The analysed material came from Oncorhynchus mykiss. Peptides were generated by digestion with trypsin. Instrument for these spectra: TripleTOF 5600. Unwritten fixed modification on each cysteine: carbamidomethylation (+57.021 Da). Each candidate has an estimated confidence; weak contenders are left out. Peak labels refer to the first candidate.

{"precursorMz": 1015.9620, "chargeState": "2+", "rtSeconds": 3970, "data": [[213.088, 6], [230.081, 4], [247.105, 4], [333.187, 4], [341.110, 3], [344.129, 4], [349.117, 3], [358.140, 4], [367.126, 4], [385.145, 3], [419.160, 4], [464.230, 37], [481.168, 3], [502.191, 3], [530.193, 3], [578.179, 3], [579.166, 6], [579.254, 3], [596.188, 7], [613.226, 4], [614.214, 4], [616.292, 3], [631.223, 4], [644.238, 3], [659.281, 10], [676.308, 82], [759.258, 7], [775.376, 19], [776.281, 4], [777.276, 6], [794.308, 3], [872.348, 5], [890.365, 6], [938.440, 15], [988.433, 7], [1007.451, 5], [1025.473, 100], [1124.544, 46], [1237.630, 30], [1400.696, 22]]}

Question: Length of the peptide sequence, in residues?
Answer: The peptide is 18 residues long.

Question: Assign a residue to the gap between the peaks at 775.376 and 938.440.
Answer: The gap amounts to 163.064; the matching residue is tyrosine (Y) at residue mass 163.063.

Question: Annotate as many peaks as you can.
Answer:
333.19: y3 +TGR
464.23: y4 +M
579.25: y5 +D
676.31: y6 +P
775.38: y7 +V
938.44: y8 +Y
1025.47: y9 +S
1124.54: y10 +V
1237.63: y11 +L
1400.70: y12 +Y
230.08: b2 +DN
358.14: b3 +Q
530.19: b5 +DG
631.22: b6 +T
794.31: b7 +Y
659.28: y6-NH3
341.11: b3-NH3
613.23: b6-H2O
614.21: b6-NH3
776.28: b7-H2O
777.28: b7-NH3
890.37: b8-NH3
988.43: b9-H2O
502.19: a5
1007.45: prec-NH3²⁺
213.09: internal PD
344.13: internal PDM

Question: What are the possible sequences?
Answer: DNQDGTYLVSYVPDMTGR [very high]

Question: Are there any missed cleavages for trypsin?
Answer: The peptide contains none.